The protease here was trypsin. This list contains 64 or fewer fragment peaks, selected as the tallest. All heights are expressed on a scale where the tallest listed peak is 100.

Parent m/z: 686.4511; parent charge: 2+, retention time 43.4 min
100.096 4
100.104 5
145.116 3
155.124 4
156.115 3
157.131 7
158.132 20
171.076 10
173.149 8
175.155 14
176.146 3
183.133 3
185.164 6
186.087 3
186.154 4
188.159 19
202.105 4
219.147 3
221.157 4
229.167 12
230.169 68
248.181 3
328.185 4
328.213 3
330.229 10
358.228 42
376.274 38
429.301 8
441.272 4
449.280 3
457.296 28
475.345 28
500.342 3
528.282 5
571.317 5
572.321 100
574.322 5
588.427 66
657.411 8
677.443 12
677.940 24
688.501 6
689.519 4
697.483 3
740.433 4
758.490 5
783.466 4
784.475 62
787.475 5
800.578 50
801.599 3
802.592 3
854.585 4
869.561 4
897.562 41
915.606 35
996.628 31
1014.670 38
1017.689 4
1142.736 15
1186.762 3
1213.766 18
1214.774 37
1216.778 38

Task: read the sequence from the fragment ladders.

The precursor sits at m/z 686.4511 with charge 2+, so the neutral mass is 1370.888 Da.

Take water plus a proton (19.018) as the start and read the y series from the C-terminus:
y1 376.274: +357.256 = K(+229.16)
y2 475.345: +99.071 = V
y3 588.427: +113.082 = L/I
y5 800.578: +212.151 = a gap that could be L/I + V
y6 915.606: +115.028 = D
y7 1014.670: +99.064 = V
Last y -> MH+ (whole peptide): 357.22 = Q with the terminal +229.16

b series | from N-terminus | start H+ (1.007):
b1 358.228: +357.221 = Q with the terminal +229.16
b2 457.296: +99.068 = V
b3 572.321: +115.025 = D
b5 784.475: +212.154 = a gap that could be L/I + V
b6 897.562: +113.087 = L/I
b7 996.628: +99.066 = V
From the final b ion to the full peptide (MH+, water subtracted): 357.26 = K(+229.16)

These steps get as far as [TMT6plex]-QVD[gap 212.154]LVK[TMT6plex], leaving the gaps open. Leu and Ile weigh the same, so both are written L.

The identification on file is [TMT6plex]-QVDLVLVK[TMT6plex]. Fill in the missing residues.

LV accounts for the 212.154 gap (calc. 212.152).
Its calculated mass is 1370.890 Da, and the precursor gives 1370.888.

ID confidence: 98%
Marked peaks: 230.169 -> tag ion; 328.185 -> int(VDL); 358.228 -> b1; 376.274 -> y1; 429.301 -> a2; 441.272 -> int(DLVL); 457.296 -> b2; 475.345 -> y2; 572.321 -> b3; 588.427 -> y3; 677.443 -> prec-H2O 2+; 677.940 -> prec-NH3 2+; 784.475 -> b5; 800.578 -> y5; 869.561 -> a6; 897.562 -> b6; 915.606 -> y6; 996.628 -> b7; 1014.670 -> y7